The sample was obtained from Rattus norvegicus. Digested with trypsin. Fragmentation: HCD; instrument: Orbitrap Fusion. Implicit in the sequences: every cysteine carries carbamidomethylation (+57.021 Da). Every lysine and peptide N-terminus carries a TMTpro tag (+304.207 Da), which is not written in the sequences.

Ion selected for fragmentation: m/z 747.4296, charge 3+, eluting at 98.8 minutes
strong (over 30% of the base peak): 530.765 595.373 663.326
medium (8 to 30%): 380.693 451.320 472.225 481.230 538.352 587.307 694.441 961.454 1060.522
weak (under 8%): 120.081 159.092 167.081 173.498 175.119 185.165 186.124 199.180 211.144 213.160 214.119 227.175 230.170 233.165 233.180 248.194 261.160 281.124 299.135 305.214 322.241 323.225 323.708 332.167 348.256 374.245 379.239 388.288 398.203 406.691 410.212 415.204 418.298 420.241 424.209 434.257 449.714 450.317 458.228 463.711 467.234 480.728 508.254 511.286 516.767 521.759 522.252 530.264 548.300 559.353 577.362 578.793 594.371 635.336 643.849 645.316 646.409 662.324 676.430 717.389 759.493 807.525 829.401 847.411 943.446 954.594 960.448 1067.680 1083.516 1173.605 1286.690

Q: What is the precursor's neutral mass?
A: The expression (m/z − 1.00728) × 3 evaluates to 2239.267 Da.

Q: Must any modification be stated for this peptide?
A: No, there is none to report.

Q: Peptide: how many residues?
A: Residue count: 15.

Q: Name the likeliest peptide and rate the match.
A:
  ENDPSNVLLFLVGSK, near certain

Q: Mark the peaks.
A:
y1: 451.32
y2: 538.35
y3: 595.37
y4: 694.44
y5: 807.53
y6: 954.59
y7: 1067.68
b1: 434.26
b2: 548.30
b3: 663.33
b5: 847.41
b6: 961.45
b7: 1060.52
b8: 1173.61
b9: 1286.69
y3-H2O: 577.36
y4-H2O: 676.43
b3-H2O: 645.32
b5-H2O: 829.40
b6-H2O: 943.45
a3: 635.34
int. VL-CO: 185.17
int. NV-CO: 186.12
int. LL-CO: 199.18
int. VL: 213.16
int. NV: 214.12
int. LL: 227.18
int. LF-CO: 233.17
int. LF: 261.16
int. PSN-H2O: 281.12
int. PSN: 299.14
int. LLF: 374.25
int. PSNV: 398.20
int. PSNVL: 511.29
imm(F): 120.08
cleaved tag: 305.21

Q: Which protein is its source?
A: Ras-related protein Rab-34 (Rab34, Q5U1Y1), residues 153 to 167.